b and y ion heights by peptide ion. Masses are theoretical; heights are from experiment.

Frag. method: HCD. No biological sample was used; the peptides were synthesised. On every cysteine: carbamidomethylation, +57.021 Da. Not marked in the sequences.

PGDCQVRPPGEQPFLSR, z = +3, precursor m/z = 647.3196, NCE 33
<peaks>
Mz: 155.081 i: 1296 ion: b2
Mz: 175.119 i: 1394 ion: y1
Mz: 262.151 i: 208 ion: y2
Mz: 270.108 i: 1331 ion: b3
Mz: 310.182 i: 366 ion: y5++
Mz: 407.187 i: 861 ion: b7++
Mz: 430.139 i: 370 ion: b4
Mz: 515.769 i: 331 ion: y9++
Mz: 522.303 i: 286 ion: y4
Mz: 532.751 i: 267 ion: b10++
Mz: 558.198 i: 450 ion: b5
Mz: 564.296 i: 1470 ion: y10++
Mz: 597.272 i: 837 ion: b11++
Mz: 619.356 i: 2224 ion: y5
Mz: 642.346 i: 2598 ion: y11++
Mz: 661.301 i: 908 ion: b12++
Mz: 691.881 i: 1956 ion: y12++
Mz: 747.415 i: 1073 ion: y6
Mz: 755.910 i: 1945 ion: y13++
Mz: 813.367 i: 577 ion: b7
Mz: 835.925 i: 3701 ion: y14++
Mz: 893.439 i: 3857 ion: y15++
Mz: 921.949 i: 10000 ion: y16++
Mz: 933.479 i: 319 ion: y8
Mz: 1030.532 i: 377 ion: y9
Mz: 1127.584 i: 1375 ion: y10
</peaks>

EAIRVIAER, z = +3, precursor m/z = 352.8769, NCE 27
<peaks>
Mz: 175.119 i: 2279 ion: y1
Mz: 188.103 i: 114 ion: y3++
Mz: 201.087 i: 356 ion: b2
Mz: 244.645 i: 57 ion: y4++
Mz: 304.162 i: 881 ion: y2
Mz: 372.230 i: 3196 ion: y6++
Mz: 375.199 i: 10000 ion: y3
Mz: 428.772 i: 2441 ion: y7++
Mz: 464.290 i: 1232 ion: y8++
Mz: 470.272 i: 111 ion: b4
Mz: 488.283 i: 1770 ion: y4
Mz: 569.341 i: 203 ion: b5
Mz: 587.351 i: 609 ion: y5
Mz: 682.425 i: 86 ion: b6
Mz: 753.462 i: 44 ion: b7
</peaks>

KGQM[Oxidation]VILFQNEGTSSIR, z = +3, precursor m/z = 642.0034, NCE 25
<peaks>
Mz: 175.119 i: 565 ion: y1
Mz: 288.203 i: 573 ion: y2
Mz: 337.189 i: 1289 ion: b6++
Mz: 375.235 i: 896 ion: y3
Mz: 393.731 i: 1531 ion: b7++
Mz: 432.215 i: 762 ion: y8++
Mz: 462.267 i: 2200 ion: y4
Mz: 467.265 i: 1963 ion: b8++
Mz: 496.244 i: 980 ion: y9++
Mz: 531.294 i: 757 ion: b9++
Mz: 560.286 i: 1874 ion: b5
Mz: 563.315 i: 1605 ion: y5
Mz: 569.778 i: 1332 ion: y10++
Mz: 588.316 i: 1460 ion: b10++
Mz: 620.336 i: 10000 ion: y6
Mz: 626.320 i: 323 ion: y11++
Mz: 652.837 i: 3218 ion: b11++
Mz: 673.370 i: 5664 ion: b6
Mz: 749.379 i: 3149 ion: y7
Mz: 786.454 i: 9395 ion: b7
Mz: 863.422 i: 6670 ion: y8
Mz: 933.523 i: 3799 ion: b8
Mz: 991.480 i: 1969 ion: y9
Mz: 1061.581 i: 1855 ion: b9
Mz: 1138.549 i: 265 ion: y10
Mz: 1175.624 i: 338 ion: b10
</peaks>

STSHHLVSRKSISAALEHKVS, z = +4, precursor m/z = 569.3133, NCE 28
<peaks>
Mz: 106.050 i: 5835 ion: y1
Mz: 189.087 i: 2410 ion: b2
Mz: 205.118 i: 1896 ion: y2
Mz: 235.640 i: 2462 ion: y4++
Mz: 300.161 i: 1644 ion: y5++
Mz: 333.213 i: 2590 ion: y3
Mz: 356.703 i: 4429 ion: y6++
Mz: 381.698 i: 862 ion: b7++
Mz: 392.222 i: 2457 ion: y7++
Mz: 413.178 i: 1334 ion: b4
Mz: 427.740 i: 849 ion: y8++
Mz: 470.272 i: 6475 ion: y4
Mz: 474.260 i: 1194 ion: b13+++
Mz: 497.939 i: 3096 ion: b14+++
Mz: 503.265 i: 755 ion: b9++
Mz: 521.618 i: 6313 ion: b15+++
Mz: 537.977 i: 793 ion: y15+++
Mz: 559.313 i: 5244 ion: b16+++
Mz: 567.312 i: 936 ion: b10++
Mz: 575.672 i: 2180 ion: y16+++
Mz: 599.315 i: 7100 ion: y5
Mz: 602.327 i: 2812 ion: b17+++
Mz: 621.358 i: 6611 ion: y17+++
Mz: 635.362 i: 925 ion: y12++
Mz: 648.013 i: 1926 ion: b18+++
Mz: 667.045 i: 1844 ion: y18+++
Mz: 667.370 i: 3572 ion: b12++
Mz: 690.712 i: 7139 ion: b19+++
Mz: 696.055 i: 4463 ion: y19+++
Mz: 710.886 i: 1575 ion: b13++
Mz: 712.399 i: 2778 ion: y6
Mz: 723.734 i: 5215 ion: b20+++
Mz: 729.738 i: 1395 ion: y20+++
Mz: 746.405 i: 3538 ion: b14++
Mz: 781.924 i: 10000 ion: b15++
Mz: 783.436 i: 1996 ion: y7
Mz: 838.466 i: 2742 ion: b16++
Mz: 902.987 i: 1812 ion: b17++
</peaks>

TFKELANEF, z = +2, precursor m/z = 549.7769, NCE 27
<peaks>
Mz: 166.086 i: 10000 ion: y1
Mz: 249.123 i: 2866 ion: b2
Mz: 295.129 i: 1240 ion: y2
Mz: 310.176 i: 62 ion: b5++
Mz: 345.695 i: 142 ion: b6++
Mz: 377.218 i: 567 ion: b3
Mz: 402.716 i: 1086 ion: b7++
Mz: 409.172 i: 761 ion: y3
Mz: 467.237 i: 2141 ion: b8++
Mz: 480.209 i: 498 ion: y4
Mz: 499.253 i: 77 ion: y8++
Mz: 506.261 i: 1597 ion: b4
Mz: 593.293 i: 153 ion: y5
Mz: 619.345 i: 2651 ion: b5
Mz: 690.382 i: 3162 ion: b6
Mz: 722.336 i: 184 ion: y6
Mz: 804.425 i: 2883 ion: b7
Mz: 850.430 i: 4004 ion: y7
Mz: 933.468 i: 2690 ion: b8
Mz: 997.499 i: 443 ion: y8
</peaks>

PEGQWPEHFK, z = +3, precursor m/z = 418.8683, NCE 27
<peaks>
Mz: 147.113 i: 634 ion: y1
Mz: 216.124 i: 239 ion: y3++
Mz: 227.103 i: 2311 ion: b2
Mz: 284.124 i: 1100 ion: b3
Mz: 294.181 i: 1390 ion: y2
Mz: 329.171 i: 3513 ion: y5++
Mz: 412.183 i: 5220 ion: b4
Mz: 422.211 i: 301 ion: y6++
Mz: 431.240 i: 2573 ion: y3
Mz: 481.212 i: 312 ion: b8++
Mz: 486.240 i: 30 ion: y7++
Mz: 514.751 i: 363 ion: y8++
Mz: 554.746 i: 36 ion: b9++
Mz: 560.283 i: 1914 ion: y4
Mz: 579.272 i: 265 ion: y9++
Mz: 598.262 i: 1127 ion: b5
Mz: 657.336 i: 10000 ion: y5
Mz: 695.315 i: 51 ion: b6
Mz: 824.357 i: 188 ion: b7
Mz: 843.415 i: 848 ion: y6
Mz: 961.416 i: 55 ion: b8
Mz: 1028.495 i: 45 ion: y8
</peaks>

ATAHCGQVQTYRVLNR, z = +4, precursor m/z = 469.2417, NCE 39
<peaks>
Mz: 173.092 i: 2656 ion: b2
Mz: 175.119 i: 10000 ion: y1
Mz: 289.162 i: 1047 ion: y2
Mz: 381.188 i: 862 ion: b4
Mz: 402.246 i: 2517 ion: y3
Mz: 410.743 i: 1122 ion: y6++
Mz: 461.267 i: 4307 ion: y7++
Mz: 501.314 i: 3499 ion: y4
Mz: 525.296 i: 6973 ion: y8++
Mz: 541.219 i: 950 ion: b5
Mz: 574.830 i: 4607 ion: y9++
Mz: 598.240 i: 781 ion: b6
Mz: 667.370 i: 6250 ion: y11++
Mz: 726.299 i: 1483 ion: b7
Mz: 747.386 i: 9038 ion: y12++
</peaks>